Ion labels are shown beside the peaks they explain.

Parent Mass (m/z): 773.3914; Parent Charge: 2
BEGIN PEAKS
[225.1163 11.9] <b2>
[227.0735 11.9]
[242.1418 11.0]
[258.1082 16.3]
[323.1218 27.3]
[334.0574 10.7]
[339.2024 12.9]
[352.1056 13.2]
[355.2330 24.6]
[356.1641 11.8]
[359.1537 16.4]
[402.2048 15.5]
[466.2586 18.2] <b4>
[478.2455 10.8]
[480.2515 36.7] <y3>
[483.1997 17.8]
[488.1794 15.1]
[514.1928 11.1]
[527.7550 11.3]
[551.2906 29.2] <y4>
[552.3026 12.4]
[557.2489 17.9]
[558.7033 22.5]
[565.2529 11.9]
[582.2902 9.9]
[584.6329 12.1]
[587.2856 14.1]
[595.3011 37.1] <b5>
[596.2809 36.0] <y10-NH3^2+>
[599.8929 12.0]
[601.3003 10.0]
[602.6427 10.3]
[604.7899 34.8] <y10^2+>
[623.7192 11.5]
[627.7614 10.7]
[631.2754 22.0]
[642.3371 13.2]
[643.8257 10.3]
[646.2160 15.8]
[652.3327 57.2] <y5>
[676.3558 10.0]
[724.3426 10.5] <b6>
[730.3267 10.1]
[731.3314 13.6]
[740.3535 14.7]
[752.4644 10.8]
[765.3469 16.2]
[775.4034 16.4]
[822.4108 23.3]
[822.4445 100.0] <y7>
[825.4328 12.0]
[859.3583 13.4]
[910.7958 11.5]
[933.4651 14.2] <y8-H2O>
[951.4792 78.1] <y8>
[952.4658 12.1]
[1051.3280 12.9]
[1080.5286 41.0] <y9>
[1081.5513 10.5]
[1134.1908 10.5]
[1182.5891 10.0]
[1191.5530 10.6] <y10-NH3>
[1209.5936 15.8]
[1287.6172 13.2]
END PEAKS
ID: [-17.0265]-QILQEEGLTAFWK - very strong
PTMs: cyclisation to pyroglutamate on the N-terminus; Theoretical neutral mass: 1544.7875 Da; Mass error: -12.4 ppm; Intensity explained: 43%; Bonds covered: 8 of 12; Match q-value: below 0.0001; Observed mass: 1544.768 Da

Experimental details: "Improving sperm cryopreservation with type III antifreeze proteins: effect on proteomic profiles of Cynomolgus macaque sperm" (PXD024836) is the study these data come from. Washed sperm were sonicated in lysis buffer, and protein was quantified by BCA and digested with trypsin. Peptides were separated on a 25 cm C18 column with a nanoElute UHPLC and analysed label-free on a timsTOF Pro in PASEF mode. Recorded for this sample: organism: Macaca fascicularis; material: sperm. Proteins were cut into peptides with trypsin. What were the spectra measured on? timsTOF Pro.